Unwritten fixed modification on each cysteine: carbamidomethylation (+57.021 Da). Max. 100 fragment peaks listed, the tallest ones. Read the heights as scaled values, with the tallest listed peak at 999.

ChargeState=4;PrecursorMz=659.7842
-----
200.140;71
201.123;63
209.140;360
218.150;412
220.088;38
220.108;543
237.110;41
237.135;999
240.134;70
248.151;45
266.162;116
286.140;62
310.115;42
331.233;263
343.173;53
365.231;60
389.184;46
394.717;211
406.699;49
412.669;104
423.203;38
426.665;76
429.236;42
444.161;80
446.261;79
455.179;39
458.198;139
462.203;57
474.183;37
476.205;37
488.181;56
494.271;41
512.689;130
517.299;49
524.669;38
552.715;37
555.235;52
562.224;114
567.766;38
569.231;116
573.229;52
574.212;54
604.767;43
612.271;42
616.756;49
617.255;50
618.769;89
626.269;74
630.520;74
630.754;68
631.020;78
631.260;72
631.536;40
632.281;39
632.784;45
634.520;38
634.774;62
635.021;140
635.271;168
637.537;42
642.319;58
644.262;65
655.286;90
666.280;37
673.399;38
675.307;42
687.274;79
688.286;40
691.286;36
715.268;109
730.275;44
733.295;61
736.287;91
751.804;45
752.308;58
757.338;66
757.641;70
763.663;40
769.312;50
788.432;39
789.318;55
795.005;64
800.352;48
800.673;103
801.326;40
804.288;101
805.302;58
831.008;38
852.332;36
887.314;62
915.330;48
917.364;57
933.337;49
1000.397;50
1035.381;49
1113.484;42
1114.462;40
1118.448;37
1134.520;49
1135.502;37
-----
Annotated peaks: {"218.150": "y2 +AK", "331.233": "y3 +L", "446.261": "y4 +D", "517.299": "y5 +A", "673.399": "y6 +R", "788.432": "y7 +D", "394.717": "y7++", "1134.520": "y10 +CAD", "567.766": "y10++", "644.262": "y11++ +E[+23.9581]", "757.338": "y13++ +LL", "800.673": "y20+++", "635.021": "y21++++ +H", "237.135": "b2 +VH", "365.231": "b3 +K", "494.271": "b4 +E", "476.205": "b7++ +CCH", "562.224": "b9++ +GD", "618.769": "b10++ +L", "675.307": "b11++ +L", "751.804": "b12++ +E[+23.9581]", "769.312": "b19+++", "200.140": "y2-H2O", "201.123": "y2-NH3", "429.236": "y4-NH3", "635.271": "y11-H2O++", "209.140": "a2", "655.286": "precursor-H2O++++", "266.162": "internal HK", "286.140": "internal GDL", "310.115": "internal HGD", "343.173": "internal DRA", "458.198": "internal ADDR", "555.235": "internal HKEC", "752.308": "b12++ iso1"}
Candidate sequences:
1. VHKECCHGDLLECADDRADLAK and an aluminium ion in place of three protons (+23.958 Da), position not fixed by the fragments (prob. 0.90)
Protein: Albumin (ALB, P02769) | Position in protein: 264-285

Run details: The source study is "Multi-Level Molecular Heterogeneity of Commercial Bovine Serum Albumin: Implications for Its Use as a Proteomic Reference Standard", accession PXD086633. Sampled organism(s): Bos taurus. The study characterises molecular heterogeneity of commercial bovine serum albumin preparations used as proteomic reference standards, including co-purified plasma and milk proteins, genetic variants, non-enzymatic modifications and non-specific proteolysis. Preparations from several commercial suppliers were digested and analysed by nanoflow LC-MS/MS, one run per supplier. Recorded for this sample: material: commercial serum albumin preparation; commercial source: Merck-Sigma; extract: reduced, carbamidomethylated, trypsin digest. The protease here was trypsin. MS/MS on Q Exactive, fragmentation by HCD.